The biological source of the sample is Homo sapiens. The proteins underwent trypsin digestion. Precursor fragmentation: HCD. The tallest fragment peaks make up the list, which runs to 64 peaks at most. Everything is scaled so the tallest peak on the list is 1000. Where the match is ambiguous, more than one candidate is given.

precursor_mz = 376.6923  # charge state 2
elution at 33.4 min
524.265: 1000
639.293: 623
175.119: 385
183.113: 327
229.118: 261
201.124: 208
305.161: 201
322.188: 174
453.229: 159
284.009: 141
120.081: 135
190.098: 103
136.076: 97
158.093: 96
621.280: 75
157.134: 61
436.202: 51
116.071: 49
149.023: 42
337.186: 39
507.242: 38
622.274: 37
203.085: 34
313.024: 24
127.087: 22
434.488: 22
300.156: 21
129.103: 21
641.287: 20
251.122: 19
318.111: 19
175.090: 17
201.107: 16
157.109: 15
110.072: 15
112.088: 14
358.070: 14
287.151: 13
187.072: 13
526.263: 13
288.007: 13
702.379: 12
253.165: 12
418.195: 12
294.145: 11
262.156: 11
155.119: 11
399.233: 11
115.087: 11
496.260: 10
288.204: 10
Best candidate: LDAMFR [99%]
Modified residues: none
Mass error: +1.8 ppm
Bonds covered: 5 of 5
Precursor neutral mass: 751.370 Da
Residues whose order the peaks leave open: none
Peaks accounted for: 112.088 = imm R-NH3 | 120.081 = imm F | 157.109 = y1-H2O+ | 158.093 = y1-NH3+ | 175.090 = internal-AM-CO | 175.119 = y1+ | 187.072 = internal-DA | 201.124 = a2+ | 203.085 = internal-AM | 229.118 = b2+ | 300.156 = b3+ | 305.161 = y2-NH3+ | 318.111 = internal-DAM | 322.188 = y2+ | 436.202 = y3-NH3+ | 453.229 = y3+ | 507.242 = y4-NH3+ | 524.265 = y4+ | 621.280 = y5-H2O+ | 639.293 = y5+